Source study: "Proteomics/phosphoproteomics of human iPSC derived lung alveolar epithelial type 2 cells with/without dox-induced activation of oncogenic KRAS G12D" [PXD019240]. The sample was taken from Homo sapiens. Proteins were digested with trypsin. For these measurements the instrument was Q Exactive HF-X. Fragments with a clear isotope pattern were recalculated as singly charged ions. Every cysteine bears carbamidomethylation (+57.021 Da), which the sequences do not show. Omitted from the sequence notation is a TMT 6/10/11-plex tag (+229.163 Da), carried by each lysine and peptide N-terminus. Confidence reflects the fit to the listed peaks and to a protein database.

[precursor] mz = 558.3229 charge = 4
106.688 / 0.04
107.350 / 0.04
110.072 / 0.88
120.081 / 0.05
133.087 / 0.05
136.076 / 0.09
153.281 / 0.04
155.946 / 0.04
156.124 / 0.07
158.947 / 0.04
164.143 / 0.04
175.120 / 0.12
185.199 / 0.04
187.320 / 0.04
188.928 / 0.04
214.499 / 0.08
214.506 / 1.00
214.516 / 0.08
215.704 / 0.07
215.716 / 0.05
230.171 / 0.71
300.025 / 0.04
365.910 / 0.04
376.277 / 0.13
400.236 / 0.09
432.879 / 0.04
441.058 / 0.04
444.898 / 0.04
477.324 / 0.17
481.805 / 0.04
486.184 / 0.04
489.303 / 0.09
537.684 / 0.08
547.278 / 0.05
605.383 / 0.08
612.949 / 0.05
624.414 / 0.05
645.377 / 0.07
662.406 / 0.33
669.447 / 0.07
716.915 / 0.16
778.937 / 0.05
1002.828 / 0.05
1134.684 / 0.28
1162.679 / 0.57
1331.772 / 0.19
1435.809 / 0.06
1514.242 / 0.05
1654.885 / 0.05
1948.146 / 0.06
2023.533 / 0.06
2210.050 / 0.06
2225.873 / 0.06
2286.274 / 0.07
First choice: WGFKGQPATHGQTK 99%
Modifications: only the fixed ones; Precursor mass error: -0.1 ppm; Explained intensity: 50%; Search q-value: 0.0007; Protein: Large ribosomal subunit protein uL3m (MRPL3, P09001); Residues: 222-235; Taxon: Homo sapiens; Observed mass: 2229.262 Da
Interpreted peaks:
mz,ion
376.28,y1+
477.32,y2+
605.38,y3+
662.41,y4+
400.24,y5++
489.30,b4++
1162.68,b6+
645.38,y4-NH3+
1134.68,a6+
110.07,immonium H
120.08,immonium F
230.17,cleaved tag